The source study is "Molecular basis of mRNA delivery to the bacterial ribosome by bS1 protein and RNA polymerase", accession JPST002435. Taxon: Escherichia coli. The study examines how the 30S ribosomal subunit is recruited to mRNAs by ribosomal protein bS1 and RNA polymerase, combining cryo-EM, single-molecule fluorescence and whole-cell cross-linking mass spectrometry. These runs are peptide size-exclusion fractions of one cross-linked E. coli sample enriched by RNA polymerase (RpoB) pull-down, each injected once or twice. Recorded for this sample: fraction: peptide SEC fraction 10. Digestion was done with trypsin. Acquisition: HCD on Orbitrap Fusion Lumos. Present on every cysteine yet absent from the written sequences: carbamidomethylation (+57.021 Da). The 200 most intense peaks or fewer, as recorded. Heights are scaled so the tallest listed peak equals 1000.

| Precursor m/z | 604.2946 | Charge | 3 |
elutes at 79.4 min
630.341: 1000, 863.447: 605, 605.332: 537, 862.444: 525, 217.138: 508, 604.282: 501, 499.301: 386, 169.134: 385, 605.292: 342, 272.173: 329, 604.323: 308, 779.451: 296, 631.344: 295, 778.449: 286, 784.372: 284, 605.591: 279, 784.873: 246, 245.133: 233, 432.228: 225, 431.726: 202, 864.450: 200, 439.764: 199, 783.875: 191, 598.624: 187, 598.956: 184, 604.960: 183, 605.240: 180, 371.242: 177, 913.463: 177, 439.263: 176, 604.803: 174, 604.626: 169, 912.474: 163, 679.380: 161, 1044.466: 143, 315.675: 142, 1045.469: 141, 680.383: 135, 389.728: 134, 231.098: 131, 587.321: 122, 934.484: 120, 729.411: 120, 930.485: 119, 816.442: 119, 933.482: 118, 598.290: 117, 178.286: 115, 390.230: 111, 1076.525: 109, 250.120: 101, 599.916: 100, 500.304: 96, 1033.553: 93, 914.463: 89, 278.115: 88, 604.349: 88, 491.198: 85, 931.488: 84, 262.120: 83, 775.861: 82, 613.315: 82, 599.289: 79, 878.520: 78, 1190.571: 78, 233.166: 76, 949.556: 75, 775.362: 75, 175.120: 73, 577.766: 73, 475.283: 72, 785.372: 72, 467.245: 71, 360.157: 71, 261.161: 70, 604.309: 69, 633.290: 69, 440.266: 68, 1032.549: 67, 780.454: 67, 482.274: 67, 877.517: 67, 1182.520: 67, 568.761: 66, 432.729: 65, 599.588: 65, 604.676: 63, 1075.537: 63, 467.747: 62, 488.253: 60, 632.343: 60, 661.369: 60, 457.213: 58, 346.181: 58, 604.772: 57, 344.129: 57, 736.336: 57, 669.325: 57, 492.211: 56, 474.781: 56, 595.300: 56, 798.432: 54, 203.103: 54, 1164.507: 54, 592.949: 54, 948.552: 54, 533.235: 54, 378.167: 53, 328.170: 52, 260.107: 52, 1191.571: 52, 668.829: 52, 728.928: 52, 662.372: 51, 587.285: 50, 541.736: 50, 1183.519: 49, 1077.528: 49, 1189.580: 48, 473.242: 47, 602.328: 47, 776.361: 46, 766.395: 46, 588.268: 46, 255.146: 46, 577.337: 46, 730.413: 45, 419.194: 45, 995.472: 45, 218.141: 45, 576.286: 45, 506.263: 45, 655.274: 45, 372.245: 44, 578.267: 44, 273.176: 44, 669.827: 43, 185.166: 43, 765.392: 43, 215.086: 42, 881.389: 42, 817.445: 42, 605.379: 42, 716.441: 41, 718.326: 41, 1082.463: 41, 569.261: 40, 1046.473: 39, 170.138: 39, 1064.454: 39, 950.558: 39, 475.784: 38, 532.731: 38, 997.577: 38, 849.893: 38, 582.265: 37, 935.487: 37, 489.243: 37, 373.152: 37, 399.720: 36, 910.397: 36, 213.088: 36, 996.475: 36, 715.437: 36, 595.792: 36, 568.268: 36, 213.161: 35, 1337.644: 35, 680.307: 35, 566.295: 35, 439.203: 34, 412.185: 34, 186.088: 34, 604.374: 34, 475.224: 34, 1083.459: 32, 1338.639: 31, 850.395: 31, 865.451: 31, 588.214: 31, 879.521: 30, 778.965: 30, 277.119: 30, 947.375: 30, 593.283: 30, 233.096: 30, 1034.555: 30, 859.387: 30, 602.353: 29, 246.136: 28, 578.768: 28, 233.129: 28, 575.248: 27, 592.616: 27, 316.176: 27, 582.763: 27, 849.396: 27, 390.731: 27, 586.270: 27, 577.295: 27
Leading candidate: unassigned